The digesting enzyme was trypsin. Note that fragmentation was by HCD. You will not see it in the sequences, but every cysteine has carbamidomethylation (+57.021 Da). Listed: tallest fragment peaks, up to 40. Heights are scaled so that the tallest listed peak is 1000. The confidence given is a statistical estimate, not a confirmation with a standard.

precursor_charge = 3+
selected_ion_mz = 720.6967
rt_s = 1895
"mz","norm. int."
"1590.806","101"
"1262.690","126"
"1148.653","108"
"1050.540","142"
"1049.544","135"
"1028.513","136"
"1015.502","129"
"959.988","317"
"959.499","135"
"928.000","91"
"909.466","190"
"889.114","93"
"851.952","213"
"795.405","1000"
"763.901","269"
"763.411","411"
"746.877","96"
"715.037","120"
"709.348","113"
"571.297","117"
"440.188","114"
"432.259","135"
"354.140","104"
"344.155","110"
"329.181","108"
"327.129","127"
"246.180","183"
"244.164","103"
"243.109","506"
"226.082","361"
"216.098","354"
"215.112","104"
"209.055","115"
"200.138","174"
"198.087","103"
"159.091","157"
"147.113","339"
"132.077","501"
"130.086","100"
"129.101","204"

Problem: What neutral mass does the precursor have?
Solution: A neutral mass of 2159.068 Da follows from (m/z − 1.00728) × 3.

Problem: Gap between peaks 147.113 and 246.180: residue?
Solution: Here the gap is 99.067, a match for valine (V) with its residue mass of 99.068.

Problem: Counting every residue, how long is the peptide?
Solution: Residues: 18.

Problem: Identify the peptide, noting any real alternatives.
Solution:
  NQTNLPTENVDKM[Oxidation]NLWVK | very high

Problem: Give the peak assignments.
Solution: y1-H2O+ at 129.101; y1-NH3+ at 130.086; y1+ at 147.113; immonium W at 159.091; int(TN-H2O) at 198.087; a2+ at 215.112; int(TN) at 216.098; b2-NH3+ at 226.082; b2+ at 243.109; y2+ at 246.180; b3-NH3+ at 327.129; int(TNL) at 329.181; b3+ at 344.155; y3+ at 432.259; b4-H2O+ at 440.188; y12++ at 746.877; y13++ at 795.405; y14++ at 851.952; y16++ at 959.499; y8+ at 1049.544; y8+ isotope at 1050.540